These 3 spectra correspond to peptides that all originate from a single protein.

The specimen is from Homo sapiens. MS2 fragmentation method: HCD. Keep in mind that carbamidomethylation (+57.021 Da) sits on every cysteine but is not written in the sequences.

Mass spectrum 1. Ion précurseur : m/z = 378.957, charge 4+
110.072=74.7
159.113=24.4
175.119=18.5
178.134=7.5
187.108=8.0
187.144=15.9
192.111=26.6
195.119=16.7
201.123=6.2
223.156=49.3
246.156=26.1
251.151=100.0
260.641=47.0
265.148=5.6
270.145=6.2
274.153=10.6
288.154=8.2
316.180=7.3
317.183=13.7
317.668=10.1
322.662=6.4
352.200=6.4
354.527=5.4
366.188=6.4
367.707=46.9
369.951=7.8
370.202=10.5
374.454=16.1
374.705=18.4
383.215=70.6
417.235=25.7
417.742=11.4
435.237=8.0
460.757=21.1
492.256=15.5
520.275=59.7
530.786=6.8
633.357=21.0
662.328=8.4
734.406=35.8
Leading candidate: HLPSGTSVTLHHAR, 99%
Explained peaks: 110.072: immonium H; 159.113: internal-SV-CO; 175.119: y(1); 187.108: internal-SV; 192.111: y(3)^2; 201.123: internal-VT; 223.156: a(2); 246.156: y(2); 251.151: b(2); 260.641: y(4)^2; 288.154: b(6)-H2O^2; 317.183: y(5)^2; 352.200: internal-TLH; 366.188: y(3)-NH3; 367.707: y(6)^2; 374.454: prec-H2O^4; 374.705: prec-H2O^4+i; 383.215: y(3); 435.237: b(4); 460.757: y(8)^2; 492.256: b(5); 520.275: y(4); 530.786: y(10)-H2O^2; 633.357: y(5); 662.328: b(7)-H2O; 734.406: y(6)

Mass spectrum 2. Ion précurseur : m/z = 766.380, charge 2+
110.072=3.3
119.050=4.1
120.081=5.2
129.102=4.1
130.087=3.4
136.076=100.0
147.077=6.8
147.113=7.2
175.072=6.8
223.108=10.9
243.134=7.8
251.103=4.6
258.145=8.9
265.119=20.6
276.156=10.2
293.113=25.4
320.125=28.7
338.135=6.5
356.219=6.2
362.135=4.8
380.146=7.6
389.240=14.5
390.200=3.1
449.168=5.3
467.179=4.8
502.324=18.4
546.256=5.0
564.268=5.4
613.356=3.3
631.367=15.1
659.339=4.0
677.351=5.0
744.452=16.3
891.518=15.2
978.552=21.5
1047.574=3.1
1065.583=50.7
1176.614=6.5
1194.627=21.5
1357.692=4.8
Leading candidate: SSYESSFLELLEK, 99%
Explained peaks: 120.081: immonium F; 129.102: y(1)-H2O; 130.087: y(1)-NH3; 136.076: immonium Y; 147.077: a(2); 147.113: y(1); 175.072: b(2); 223.108: internal-SY-CO; 243.134: internal-LE; 251.103: internal-SY; 258.145: y(2)-H2O; 265.119: internal-YE-CO; 276.156: y(2); 293.113: internal-YE; 320.125: b(3)-H2O; 338.135: b(3); 356.219: internal-LEL; 362.135: internal-SYE-H2O; 380.146: internal-SYE; 389.240: y(3); 390.200: internal-FLE; 449.168: b(4)-H2O; 467.179: b(4); 502.324: y(4); 613.356: y(5)-H2O; 631.367: y(5); 744.452: y(6); 891.518: y(7); 978.552: y(8); 1047.574: y(9)-H2O; 1065.583: y(9); 1176.614: y(10)-H2O; 1194.627: y(10); 1357.692: y(11)

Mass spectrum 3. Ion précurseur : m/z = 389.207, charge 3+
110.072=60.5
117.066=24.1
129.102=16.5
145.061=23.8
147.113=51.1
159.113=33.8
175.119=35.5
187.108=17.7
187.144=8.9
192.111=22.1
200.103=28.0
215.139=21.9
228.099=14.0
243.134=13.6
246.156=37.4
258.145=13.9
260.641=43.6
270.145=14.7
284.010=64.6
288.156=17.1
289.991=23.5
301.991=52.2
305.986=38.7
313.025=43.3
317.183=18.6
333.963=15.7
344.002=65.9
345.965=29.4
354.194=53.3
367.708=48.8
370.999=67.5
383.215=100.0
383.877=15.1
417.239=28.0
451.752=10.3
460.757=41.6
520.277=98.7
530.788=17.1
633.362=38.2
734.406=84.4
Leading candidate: SGTSVTLHHAR, 99%
Explained peaks: 110.072: immonium H; 117.066: a(2); 145.061: b(2); 159.113: internal-SV-CO; 175.119: y(1); 187.108: internal-SV; 187.144: internal-TL-CO; 192.111: y(3)^2; 215.139: internal-TL; 228.099: b(3)-H2O; 246.156: y(2); 260.641: y(4)^2; 270.145: internal-TSV-H2O; 288.156: internal-TSV; 317.183: y(5)^2; 367.708: y(6)^2; 383.215: y(3); 417.239: y(7)^2; 451.752: y(8)-H2O^2; 460.757: y(8)^2; 520.277: y(4); 530.788: y(10)-H2O^2; 633.362: y(5); 734.406: y(6)

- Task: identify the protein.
  Surfactant-associated protein 2 (SFTA2, Q6UW10).

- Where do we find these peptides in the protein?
  SSYESSFLELLEK (38-50), HLPSGTSVTLHHAR (56-69), SGTSVTLHHAR (59-69).

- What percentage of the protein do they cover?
  35% of the sequence (27 out of 78 residues).